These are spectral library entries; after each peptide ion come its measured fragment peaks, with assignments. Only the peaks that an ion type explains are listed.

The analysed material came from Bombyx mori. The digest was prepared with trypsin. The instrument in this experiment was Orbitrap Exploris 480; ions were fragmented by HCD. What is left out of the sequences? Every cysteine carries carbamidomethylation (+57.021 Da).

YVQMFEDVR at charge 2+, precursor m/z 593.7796
136.076 999 imm Y
158.093 54 y1-NH3
175.119 306 y1
228.135 58 internal VQ
235.145 588 a2
257.162 38 y2-NH3
263.140 96 b2
274.188 657 y2
389.214 71 y3
391.199 65 b3
392.146 43 internal FED
453.711 63 y7-H2O(2+)
665.328 213 y5
796.368 282 y6
906.417 67 y7-H2O
907.405 182 y7-NH3
924.427 351 y7
1023.489 45 y8
ID confidence: strong

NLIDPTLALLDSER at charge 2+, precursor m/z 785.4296
171.112 21 internal PT-CO
175.119 78 y1
199.109 32 internal PT
200.140 869 a2
228.135 516 b2
294.182 29 internal PTL-H2O
296.125 24 internal DPT-H2O
312.193 20 internal PTL
314.135 20 internal DPT
323.209 25 b3-H2O
324.194 26 b3-NH3
341.220 192 b3
383.232 26 internal PTLA
391.196 136 y3
439.219 38 b4-NH3
456.245 20 b4
496.316 19 internal PTLAL
506.225 52 y4
557.810 53 y10(2+)
619.306 92 y5
732.389 102 y6
803.428 173 y7
916.515 103 y8
1017.561 80 y9
1096.594 31 y10-H2O
1114.612 999 y10
1211.629 32 y11-H2O
1212.608 21 y11-NH3
1229.639 522 y11
1342.725 216 y12
ID confidence: very strong

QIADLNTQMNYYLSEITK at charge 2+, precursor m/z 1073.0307
187.072 157 internal AD
201.124 156 internal LS
214.156 999 a2
216.098 130 internal NT
224.140 112 b2-H2O
225.123 126 b2-NH3
228.134 107 internal LN
242.151 405 b2
248.161 434 y2
295.180 126 b3-H2O
296.161 198 b3-NH3
300.158 132 internal IAD
313.190 153 b3
361.245 179 y3
410.206 276 b4-H2O
411.189 513 b4-NH3
428.216 256 b4
490.291 126 y4
577.322 396 y5
690.410 244 y6
739.370 131 b7-NH3
853.474 272 y7
1016.526 141 y8
1064.536 268 parent-NH3(2+)
1130.577 243 y9
1131.577 271 y9 isotope
1261.629 215 y10
1389.691 110 y11
1490.738 130 y12
1604.767 129 y13
ID confidence: very strong

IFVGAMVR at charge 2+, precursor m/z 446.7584
104.053 30 imm M
120.081 725 imm F
175.119 180 y1
219.150 82 internal FV-CO
228.135 46 internal VGA
233.165 611 a2
247.146 30 internal FV
257.161 64 y2-NH3
260.108 50 internal GAM
261.160 270 b2
274.188 31 y2
359.174 47 internal VGAM
388.204 37 y3-NH3
405.229 27 y3
476.266 55 y4
516.261 27 y5-NH3
533.287 632 y5
615.332 38 y6-NH3
632.357 999 y6
779.423 364 y7
ID confidence: very strong